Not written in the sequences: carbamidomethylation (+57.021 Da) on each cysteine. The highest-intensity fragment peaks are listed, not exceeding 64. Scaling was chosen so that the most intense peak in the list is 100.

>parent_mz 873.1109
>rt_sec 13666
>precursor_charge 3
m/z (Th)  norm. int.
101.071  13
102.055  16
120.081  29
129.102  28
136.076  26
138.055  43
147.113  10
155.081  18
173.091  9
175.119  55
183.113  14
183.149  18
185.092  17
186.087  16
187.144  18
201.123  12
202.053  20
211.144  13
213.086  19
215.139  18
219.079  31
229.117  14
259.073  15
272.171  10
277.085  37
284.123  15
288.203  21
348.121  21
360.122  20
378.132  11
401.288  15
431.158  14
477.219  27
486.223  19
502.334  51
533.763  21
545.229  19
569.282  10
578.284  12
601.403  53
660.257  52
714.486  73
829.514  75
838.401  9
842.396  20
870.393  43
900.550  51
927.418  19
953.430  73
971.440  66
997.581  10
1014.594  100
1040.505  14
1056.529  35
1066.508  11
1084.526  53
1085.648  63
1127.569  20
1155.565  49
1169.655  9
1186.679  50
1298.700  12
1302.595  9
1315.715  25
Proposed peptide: DSEGRDPLTIAM(+15.99)ETANADIVTLLR - confident, 99%
Modified residues: oxidation on M12 | Chemical formula: C109H185N31O41S | Matched intensity: 82% | Bonds covered: 17 of 23 | Observed mass: 2616.311 Da
Labelled peaks: 1014.594 [y9], 829.514 [y7], 714.486 [y6], 953.430 [b9-H2O], 971.440 [b9], 175.119 [y1], 1084.526 [b10], 601.403 [y5], 660.257 [b6], 502.334 [y4], 900.550 [y8], 1186.679 [y11], 1155.565 [b11], 870.393 [b8], 277.085 [internal-M(+15.99)E], 1056.529 [a10], 219.079 [internal-AM(+15.99)], 477.219 [b9-H2O++], 1315.715 [y12], 533.763 [b10-H2O++], 348.121 [internal-AM(+15.99)E], 288.203 [y2], 360.122 [internal-M(+15.99)ET-H2O], 1127.569 [a11], 842.396 [a8], 486.223 [b9++], 545.229 [b5], 213.086 [internal-DP], 187.144 [internal-LT-CO], 183.149 [internal-PL-CO], 155.081 [internal-TA-H2O], 215.139 [internal-LT], 185.092 [internal-DP-CO], 102.055 [immonium E], 186.087 [internal-AN], 259.073 [internal-M(+15.99)E-H2O], 401.288 [y3], 183.113 [internal-VT-H2O], 229.117 [internal-DI], 211.144 [internal-PL], 578.284 [b11++], 1298.700 [y12-NH3], 201.123 [internal-VT], 1066.508 [b10-H2O], 378.132 [internal-M(+15.99)ET], 569.282 [b11-H2O++], 1302.595 [b12], 173.091 [internal-TA], 1169.655 [y11-NH3]

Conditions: Sample source (organism): Homo sapiens. Recorded for this sample: material: peripheral blood mononuclear cells; treatment: inflammatory stimulation; extract: nuclear proteins; method: Q Exactive LC-MS/MS. The digestion used trypsin. The data were collected using HCD fragmentation.